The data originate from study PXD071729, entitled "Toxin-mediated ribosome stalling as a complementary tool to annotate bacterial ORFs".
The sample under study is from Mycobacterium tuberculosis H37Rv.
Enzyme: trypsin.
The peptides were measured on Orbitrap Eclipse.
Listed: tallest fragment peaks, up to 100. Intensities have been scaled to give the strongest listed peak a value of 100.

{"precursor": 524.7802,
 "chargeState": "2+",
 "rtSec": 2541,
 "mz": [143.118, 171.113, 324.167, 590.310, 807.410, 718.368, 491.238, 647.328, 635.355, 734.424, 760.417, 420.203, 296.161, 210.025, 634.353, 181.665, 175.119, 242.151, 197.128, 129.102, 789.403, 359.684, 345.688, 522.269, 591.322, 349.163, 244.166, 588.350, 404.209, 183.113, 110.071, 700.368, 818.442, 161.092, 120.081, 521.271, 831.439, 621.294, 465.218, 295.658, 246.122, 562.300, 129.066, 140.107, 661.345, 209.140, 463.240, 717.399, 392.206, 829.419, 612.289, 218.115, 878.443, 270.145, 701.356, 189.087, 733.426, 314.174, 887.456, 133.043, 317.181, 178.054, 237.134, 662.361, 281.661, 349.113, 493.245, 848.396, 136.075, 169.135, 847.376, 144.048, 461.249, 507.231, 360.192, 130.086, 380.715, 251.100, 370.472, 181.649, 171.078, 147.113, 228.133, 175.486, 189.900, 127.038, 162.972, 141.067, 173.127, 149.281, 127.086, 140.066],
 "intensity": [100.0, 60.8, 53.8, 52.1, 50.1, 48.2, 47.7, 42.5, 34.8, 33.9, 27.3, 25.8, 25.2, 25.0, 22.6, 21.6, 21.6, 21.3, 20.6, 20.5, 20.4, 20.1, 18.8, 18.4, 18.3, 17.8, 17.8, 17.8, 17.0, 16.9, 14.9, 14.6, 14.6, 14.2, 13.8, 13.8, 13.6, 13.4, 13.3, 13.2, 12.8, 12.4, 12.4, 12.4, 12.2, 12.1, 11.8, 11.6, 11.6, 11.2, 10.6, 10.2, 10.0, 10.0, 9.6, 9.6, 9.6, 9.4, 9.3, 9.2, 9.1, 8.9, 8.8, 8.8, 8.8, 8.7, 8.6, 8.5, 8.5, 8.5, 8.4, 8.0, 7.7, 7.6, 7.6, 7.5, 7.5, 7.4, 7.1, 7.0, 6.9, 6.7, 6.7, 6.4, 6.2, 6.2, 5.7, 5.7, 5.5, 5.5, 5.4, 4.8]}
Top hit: GLAPGGHAAVGAA (99%)
Modified residues: none | Chemical formula: C45H73N15O14 | Precursor error: -0.3 ppm | Bonds covered: 7 of 12 | From protein: MPT51/MPB51 antigen (mpt51, P9WQN7) | Taxon: Mycobacterium tuberculosis | Order not fixed by the main ion series: G1-L2, P4-H7
Matched peaks:
- a2, 143.118
- b2, 171.113
- b7, 590.310
- y10, 807.410
- PGGHAA internal, 491.238
- b3, 242.151
- PGGH internal, 349.163
- y10^2, 404.209
- H immonium, 110.071
- y2, 161.092
- b10, 831.439
- b7^2, 295.658
- b8, 661.345
- y3, 218.115
- y11, 878.443
- y4, 317.181
- AVG internal, 228.133